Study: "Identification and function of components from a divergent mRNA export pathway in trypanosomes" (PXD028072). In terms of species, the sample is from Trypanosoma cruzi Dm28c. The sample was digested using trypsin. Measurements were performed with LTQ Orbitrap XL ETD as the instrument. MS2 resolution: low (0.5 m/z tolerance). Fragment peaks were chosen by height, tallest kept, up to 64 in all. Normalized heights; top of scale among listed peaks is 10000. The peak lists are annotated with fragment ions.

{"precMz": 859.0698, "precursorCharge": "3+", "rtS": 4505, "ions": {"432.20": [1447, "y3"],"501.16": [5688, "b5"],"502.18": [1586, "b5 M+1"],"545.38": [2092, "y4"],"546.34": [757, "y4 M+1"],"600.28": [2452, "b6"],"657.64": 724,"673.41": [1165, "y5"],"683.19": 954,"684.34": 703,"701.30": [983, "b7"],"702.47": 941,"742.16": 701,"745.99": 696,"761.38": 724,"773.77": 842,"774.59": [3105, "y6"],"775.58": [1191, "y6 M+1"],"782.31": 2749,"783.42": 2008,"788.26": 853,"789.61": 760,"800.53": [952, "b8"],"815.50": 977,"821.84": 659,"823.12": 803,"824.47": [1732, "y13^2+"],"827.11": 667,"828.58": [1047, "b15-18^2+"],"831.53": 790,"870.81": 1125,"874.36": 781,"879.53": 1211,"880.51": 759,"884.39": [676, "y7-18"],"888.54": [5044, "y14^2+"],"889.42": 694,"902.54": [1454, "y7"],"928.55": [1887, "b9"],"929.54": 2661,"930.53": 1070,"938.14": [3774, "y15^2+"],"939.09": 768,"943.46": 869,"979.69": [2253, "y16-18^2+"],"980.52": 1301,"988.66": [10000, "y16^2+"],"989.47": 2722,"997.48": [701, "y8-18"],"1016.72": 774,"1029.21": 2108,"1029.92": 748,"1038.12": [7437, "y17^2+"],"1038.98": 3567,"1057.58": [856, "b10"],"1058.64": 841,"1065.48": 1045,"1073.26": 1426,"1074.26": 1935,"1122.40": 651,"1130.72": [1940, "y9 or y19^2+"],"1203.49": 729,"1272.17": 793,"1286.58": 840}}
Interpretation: [+42.0106]-ADSNAVTVQEDLC[+57.0215]DLQTQLEQR
Probability: 99%
Mods: acetylation on the N-terminus and carbamidomethylation on C13
Formula: C104H171N31O43S
Calculated monoisotopic mass: 2574.1868 Da
Mass error: +0.3 ppm
Protein match: Uncharacterized protein (TCDM_10700, V5B6S0)
Precursor neutral mass: 2574.188 Da